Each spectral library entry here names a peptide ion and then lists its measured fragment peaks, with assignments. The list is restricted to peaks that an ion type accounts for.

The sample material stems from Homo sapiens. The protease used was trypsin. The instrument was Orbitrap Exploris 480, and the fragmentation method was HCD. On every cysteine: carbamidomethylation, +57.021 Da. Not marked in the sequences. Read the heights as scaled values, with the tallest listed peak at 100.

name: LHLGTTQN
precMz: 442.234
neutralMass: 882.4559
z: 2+
mz_array: [110.071,133.061,243.108,244.093,251.150,303.174,364.234,421.256,494.312,504.292,522.304,605.337,623.355,733.394,751.417]
intensity_array: [16,100,10,21,42,8,29,9,7,16,16,23,18,14,28]
ann: ["H immonium","y1","y2-H2O","y2-NH3","b2","b6-H2O++","b3","b4","a5","b5-H2O","b5","b6-H2O","b6","b7-H2O","b7"]
Confidence in the match: 0.99